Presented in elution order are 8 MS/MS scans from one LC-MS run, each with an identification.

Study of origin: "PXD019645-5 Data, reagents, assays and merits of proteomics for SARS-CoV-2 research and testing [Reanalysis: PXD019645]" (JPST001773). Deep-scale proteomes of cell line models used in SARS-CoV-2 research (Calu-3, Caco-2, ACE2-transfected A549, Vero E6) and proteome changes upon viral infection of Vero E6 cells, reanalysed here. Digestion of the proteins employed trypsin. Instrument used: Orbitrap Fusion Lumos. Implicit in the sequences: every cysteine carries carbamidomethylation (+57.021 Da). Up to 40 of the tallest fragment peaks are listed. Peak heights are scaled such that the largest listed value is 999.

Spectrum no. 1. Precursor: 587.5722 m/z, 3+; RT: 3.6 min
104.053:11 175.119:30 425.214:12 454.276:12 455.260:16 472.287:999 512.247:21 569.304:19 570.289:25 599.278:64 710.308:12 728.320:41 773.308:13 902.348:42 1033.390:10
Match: STSSHGTDEMESSSYR (0.90)
Elemental formula: C68H105N21O32S
Assigned peaks: 104.053: immonium M | 175.119: y1 | 425.214: y3 | 512.247: y4 | 599.278: y5 | 710.308: y6-H2O | 728.320: y6 | 773.308: b8 | 902.348: b9 | 1033.390: b10

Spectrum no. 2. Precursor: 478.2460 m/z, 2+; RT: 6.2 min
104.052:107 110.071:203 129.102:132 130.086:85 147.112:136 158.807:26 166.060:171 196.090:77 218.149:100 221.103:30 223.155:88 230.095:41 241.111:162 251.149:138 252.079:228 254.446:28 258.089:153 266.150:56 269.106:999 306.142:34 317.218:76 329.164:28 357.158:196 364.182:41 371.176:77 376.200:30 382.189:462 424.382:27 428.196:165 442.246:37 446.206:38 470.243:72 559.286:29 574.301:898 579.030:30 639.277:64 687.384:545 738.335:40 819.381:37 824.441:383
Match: MHLPCVAK (0.99)
Elemental formula: C41H70N12O10S2
Assigned peaks: 104.052: immonium M | 110.071: immonium H | 129.102: y1-H2O | 130.086: y1-NH3 | 147.112: y1 | 218.149: y2 | 223.155: int HL-CO | 230.095: int PC-CO | 241.111: a2 | 251.149: int HL | 258.089: int PC | 269.106: b2 | 317.218: y3 | 357.158: int PCV | 364.182: b3-H2O | 371.176: int LPC | 382.189: b3 | 428.196: int PCVA | 470.243: int LPCV | 574.301: y5 | 639.277: b5 | 687.384: y6 | 738.335: b6 | 824.441: y7

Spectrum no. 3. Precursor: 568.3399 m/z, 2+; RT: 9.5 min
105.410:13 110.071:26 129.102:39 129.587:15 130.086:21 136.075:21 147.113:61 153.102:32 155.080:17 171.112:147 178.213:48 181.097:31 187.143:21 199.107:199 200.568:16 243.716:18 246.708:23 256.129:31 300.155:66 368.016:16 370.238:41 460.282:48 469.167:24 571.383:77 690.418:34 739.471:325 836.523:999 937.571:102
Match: TPTPPAPTLLK (0.99)
Elemental formula: C53H90N12O15
Assigned peaks: 129.102: y1-H2O | 130.086: y1-NH3 | 147.113: y1 | 171.112: a2 | 181.097: b2-H2O | 199.107: b2 | 300.155: b3 | 370.238: y7^2+ | 460.282: y9-H2O^2+ | 571.383: y5 | 739.471: y7 | 836.523: y8 | 937.571: y9

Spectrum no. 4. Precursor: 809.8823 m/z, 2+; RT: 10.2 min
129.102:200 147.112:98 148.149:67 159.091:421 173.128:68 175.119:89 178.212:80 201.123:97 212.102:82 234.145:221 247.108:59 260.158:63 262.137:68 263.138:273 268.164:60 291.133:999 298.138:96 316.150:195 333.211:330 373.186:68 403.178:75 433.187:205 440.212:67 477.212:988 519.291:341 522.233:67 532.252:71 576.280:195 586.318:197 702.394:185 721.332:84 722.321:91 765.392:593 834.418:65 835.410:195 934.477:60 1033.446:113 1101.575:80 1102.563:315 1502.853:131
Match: KTYCFDAFPNIDK (0.90)
Elemental formula: C74H107N17O22S
Assigned peaks: 129.102: y1-H2O | 147.112: y1 | 262.137: y2 | 586.318: y5 | 1033.446: b8

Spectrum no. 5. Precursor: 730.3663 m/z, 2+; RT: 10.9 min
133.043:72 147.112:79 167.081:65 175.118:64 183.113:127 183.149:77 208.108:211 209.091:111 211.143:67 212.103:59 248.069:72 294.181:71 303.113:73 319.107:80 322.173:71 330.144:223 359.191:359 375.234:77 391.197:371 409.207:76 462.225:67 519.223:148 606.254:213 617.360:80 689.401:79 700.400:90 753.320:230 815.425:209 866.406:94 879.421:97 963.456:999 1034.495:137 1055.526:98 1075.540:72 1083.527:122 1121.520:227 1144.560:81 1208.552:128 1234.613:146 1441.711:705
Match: QPISAPLFSCPDK (0.99)
Elemental formula: C65H102N16O20S
Assigned peaks: 133.043: immonium C(cam) | 147.112: y1 | 183.149: int PI-CO | 208.108: b2-H2O | 209.091: b2-NH3 | 211.143: int PI | 248.069: int SC | 322.173: b3-NH3 | 359.191: y3 | 409.207: b4-NH3 | 519.223: y4 | 606.254: y5 | 689.401: b7-H2O | 753.320: y6 | 866.406: y7 | 963.456: y8 | 1034.495: y9 | 1083.527: b10-H2O | 1121.520: y10 | 1234.613: y11

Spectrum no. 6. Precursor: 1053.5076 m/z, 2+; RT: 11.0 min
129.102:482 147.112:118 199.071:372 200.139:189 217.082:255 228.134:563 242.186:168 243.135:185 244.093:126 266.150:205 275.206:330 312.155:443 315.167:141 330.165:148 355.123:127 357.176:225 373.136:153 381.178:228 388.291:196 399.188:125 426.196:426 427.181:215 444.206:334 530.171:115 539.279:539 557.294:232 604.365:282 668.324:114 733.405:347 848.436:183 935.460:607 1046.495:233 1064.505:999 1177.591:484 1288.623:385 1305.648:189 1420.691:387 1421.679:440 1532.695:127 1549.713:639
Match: ESLNLEDQIESDESELKK (0.99)
Elemental formula: C87H144N22O38
Assigned peaks: 129.102: y1-H2O | 147.112: y1 | 199.071: b2-H2O | 200.139: int LN-CO | 217.082: b2 | 228.134: int LN | 242.186: int LK | 243.135: int LE | 244.093: int DQ | 275.206: y2 | 312.155: b3-H2O | 315.167: int SLN | 330.165: b3 | 355.123: int EDQ-H2O | 357.176: int NLE | 373.136: int EDQ | 388.291: y3 | 426.196: b4-H2O | 427.181: b4-NH3 | 444.206: b4 | 539.279: b5-H2O | 557.294: b5 | 604.365: y5 | 668.324: b6-H2O | 733.405: y6 | 848.436: y7 | 935.460: y8 | 1046.495: y9-H2O | 1064.505: y9 | 1177.591: y10 | 1288.623: y11-NH3 | 1305.648: y11 | 1420.691: y12 | 1532.695: y13-NH3 | 1549.713: y13

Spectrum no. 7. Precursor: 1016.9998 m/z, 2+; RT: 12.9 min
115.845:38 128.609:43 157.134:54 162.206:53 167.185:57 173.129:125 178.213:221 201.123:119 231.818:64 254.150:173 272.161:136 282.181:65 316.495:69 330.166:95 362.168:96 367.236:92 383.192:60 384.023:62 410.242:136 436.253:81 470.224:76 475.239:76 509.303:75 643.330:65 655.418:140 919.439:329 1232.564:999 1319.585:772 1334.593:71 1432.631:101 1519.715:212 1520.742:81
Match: ALSIESLSPTDSSNGVNWR (0.90)
Elemental formula: C86H137N25O32
Assigned peaks: 157.134: a2 | 173.129: int LS-CO | 201.123: int LS | 254.150: b3-H2O | 272.161: b3 | 330.166: int SIE | 367.236: b4-H2O | 475.239: y3 | 919.439: y8 | 1232.564: y11 | 1319.585: y12 | 1519.715: y14

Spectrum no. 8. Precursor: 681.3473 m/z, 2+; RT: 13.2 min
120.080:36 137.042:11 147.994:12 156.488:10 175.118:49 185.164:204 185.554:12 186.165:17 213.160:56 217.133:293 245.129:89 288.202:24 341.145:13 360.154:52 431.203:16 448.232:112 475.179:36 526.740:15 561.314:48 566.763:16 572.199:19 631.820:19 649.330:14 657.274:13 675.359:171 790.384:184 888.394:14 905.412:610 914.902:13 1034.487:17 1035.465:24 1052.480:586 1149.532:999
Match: VLPFDDNICLR (0.99)
Elemental formula: C60H96N16O18S
Assigned peaks: 120.080: immonium F | 175.118: y1 | 185.164: a2 | 186.165: a2 isotope | 213.160: b2 | 217.133: int PF-CO | 245.129: int PF | 288.202: y2 | 360.154: int PFD | 431.203: y3-NH3 | 448.232: y3 | 475.179: int PFDD | 526.740: y8^2+ | 561.314: y4 | 675.359: y5 | 790.384: y6 | 905.412: y7 | 1052.480: y8 | 1149.532: y9